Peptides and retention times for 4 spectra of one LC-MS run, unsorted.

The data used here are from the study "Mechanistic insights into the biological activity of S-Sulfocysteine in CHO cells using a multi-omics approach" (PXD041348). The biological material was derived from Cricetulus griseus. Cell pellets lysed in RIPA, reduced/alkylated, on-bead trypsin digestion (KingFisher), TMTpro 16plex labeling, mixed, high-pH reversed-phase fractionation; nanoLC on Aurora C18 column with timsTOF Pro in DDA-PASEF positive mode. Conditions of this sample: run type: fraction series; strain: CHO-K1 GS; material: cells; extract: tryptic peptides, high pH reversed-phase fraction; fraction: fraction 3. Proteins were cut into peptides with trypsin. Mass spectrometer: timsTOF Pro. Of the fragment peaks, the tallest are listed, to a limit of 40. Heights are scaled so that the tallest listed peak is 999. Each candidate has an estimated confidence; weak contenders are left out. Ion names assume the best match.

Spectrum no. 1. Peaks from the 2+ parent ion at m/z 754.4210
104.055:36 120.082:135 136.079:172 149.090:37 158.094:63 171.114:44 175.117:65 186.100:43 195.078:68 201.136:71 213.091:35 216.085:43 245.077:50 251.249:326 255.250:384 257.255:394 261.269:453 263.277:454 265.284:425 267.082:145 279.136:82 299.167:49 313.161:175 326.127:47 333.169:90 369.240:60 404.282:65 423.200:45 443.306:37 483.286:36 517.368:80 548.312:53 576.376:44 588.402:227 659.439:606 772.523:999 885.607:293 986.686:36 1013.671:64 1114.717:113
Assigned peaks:
772.523,b5
659.439,b4
885.607,b6
588.402,b3
1114.717,b8
517.368,b2
404.282,b1
1013.671,b7
245.077,y2-H2O
Ranked matches:
* (tmtpro)-VIAALLQTMED - 99%
Retention time: 175.5 min

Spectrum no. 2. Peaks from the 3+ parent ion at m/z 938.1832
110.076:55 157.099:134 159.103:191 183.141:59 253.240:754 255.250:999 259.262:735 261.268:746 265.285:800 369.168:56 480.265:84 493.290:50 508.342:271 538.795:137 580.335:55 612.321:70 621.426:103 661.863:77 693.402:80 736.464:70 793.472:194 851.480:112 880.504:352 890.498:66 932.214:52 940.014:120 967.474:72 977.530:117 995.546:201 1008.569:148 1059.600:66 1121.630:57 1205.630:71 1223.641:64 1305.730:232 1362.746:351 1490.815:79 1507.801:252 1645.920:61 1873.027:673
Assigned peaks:
880.504,y6
1362.746,y11
508.342,y2
1507.801,b13
1305.730,y10
995.546,b8
793.472,y5
1008.569,y7
977.530,b8-H2O
851.480,b6
621.426,y3
693.402,b4
1490.815,y12
1205.630,b10-H2O
736.464,y4
890.498,b7-H2O
1223.641,b10
1121.630,y8
580.335,b3
493.290,b2
Ranked matches:
* (tmtpro)-STSLGTGSVEVQGPSLQSGDIGK(tmtpro) - 90%
Retention time: 111.8 min

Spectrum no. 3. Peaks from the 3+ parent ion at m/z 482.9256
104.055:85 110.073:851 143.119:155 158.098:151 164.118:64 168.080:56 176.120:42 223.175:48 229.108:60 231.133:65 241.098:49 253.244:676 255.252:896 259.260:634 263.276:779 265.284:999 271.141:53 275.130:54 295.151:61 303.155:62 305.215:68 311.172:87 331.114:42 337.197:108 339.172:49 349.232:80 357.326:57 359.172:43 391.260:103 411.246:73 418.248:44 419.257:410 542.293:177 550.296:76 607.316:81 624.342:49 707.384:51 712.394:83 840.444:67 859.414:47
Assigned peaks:
110.073,immonium H
419.257,b1
542.293,y4
391.260,a1
104.055,immonium M
712.394,y6
607.316,b3
550.296,b2
411.246,y3
305.215,whole tag
840.444,y7
295.151,y2-NH3
Ranked matches:
* (tmtpro)-NMGQGIMVHR - 99%
Retention time: 61.4 min

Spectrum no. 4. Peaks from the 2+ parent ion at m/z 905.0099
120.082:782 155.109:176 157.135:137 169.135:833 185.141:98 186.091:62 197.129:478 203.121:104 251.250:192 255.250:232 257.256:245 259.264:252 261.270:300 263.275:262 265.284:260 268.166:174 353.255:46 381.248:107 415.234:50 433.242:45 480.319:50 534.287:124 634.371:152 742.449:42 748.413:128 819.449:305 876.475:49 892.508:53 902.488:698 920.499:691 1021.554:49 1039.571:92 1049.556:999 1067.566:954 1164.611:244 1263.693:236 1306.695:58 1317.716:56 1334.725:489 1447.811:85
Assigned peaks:
1049.556,b7-H2O
1067.566,b7
169.135,int(PV-CO)
120.082,immonium F
902.488,b6-H2O
920.499,b6
1334.725,b10
197.129,int(PV)
819.449,b5
1164.611,b8
1263.693,b9
268.166,int(PVA)
634.371,b3
748.413,b4
381.248,int(PVAI)
1039.571,a7
1447.811,b11
892.508,a6
480.319,int(PVAIV)
415.234,int(FPVA)
742.449,y7
Ranked matches:
* (tmtpro)-ETVNATFPVAIVML - 99%
Retention time: 174.3 min